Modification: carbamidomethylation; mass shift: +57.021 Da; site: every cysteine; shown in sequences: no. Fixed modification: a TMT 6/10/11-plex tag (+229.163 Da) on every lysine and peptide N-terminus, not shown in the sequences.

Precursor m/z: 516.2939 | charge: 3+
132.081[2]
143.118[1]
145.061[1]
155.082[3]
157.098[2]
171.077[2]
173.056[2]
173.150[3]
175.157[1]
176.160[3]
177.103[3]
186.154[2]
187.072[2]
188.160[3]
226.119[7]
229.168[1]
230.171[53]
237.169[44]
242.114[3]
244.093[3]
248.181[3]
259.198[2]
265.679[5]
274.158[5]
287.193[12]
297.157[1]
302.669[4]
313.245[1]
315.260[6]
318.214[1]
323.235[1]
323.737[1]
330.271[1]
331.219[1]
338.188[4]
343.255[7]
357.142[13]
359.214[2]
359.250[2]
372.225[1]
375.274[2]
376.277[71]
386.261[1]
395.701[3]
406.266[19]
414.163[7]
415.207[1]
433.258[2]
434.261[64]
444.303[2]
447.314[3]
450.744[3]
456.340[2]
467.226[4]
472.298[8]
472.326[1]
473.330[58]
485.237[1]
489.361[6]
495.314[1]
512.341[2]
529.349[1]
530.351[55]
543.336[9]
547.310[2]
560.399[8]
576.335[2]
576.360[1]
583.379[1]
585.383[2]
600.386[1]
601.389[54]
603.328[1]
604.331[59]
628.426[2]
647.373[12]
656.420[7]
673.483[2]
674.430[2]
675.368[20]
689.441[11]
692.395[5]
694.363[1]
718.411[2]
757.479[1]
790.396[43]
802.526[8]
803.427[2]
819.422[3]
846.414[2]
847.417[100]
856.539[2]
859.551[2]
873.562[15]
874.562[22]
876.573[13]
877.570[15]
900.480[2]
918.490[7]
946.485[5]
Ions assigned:
145.061,internal DG-CO
155.082,internal GP
157.098,internal GV
171.077,internal P[+15.9949]G
173.056,internal DG
187.072,internal AD
226.119,internal AGP
230.171,intact tag
237.169,y2²⁺
242.114,internal P[+15.9949]GA
244.093,internal GAD
259.198,a1
265.679,y3²⁺
287.193,b1
357.142,internal P[+15.9949]GAD
359.250,y1-NH3
376.277,y1
406.266,a2
414.163,internal P[+15.9949]GADG
434.261,b2
473.330,y2
512.341,y3-H2O
530.351,y3
547.310,b3
576.335,a4
583.379,y4-H2O
601.389,y4
604.331,b4
647.373,a5
675.368,b5
757.479,y6
790.396,b6
819.422,a7
847.417,b7
918.490,a8
946.485,b8
Sequence: GFP[+15.9949]GADGVAGPK
Conf.: 90%
PTMs: oxidation on P3 | Precursor error: +2.7 ppm | Intensity explained: 76% | Bond coverage: 11 of 11 | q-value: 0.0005 | From protein: Collagen alpha-1(I) chain (Col1a1, P11087) | Taxon: Mus musculus | Stretches of unproven order: none

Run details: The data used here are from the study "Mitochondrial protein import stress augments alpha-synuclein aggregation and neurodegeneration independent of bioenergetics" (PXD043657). Sample: Mus musculus. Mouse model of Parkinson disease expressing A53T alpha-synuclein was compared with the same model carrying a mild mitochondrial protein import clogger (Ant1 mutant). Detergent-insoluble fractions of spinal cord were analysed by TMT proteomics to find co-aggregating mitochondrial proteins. The sample: material: spinal cord, Triton X-100 insoluble fraction; extract: 0.5% Triton X-100 insoluble fraction. The peptides result from digestion with trypsin. Spectrometer: Orbitrap Fusion Lumos.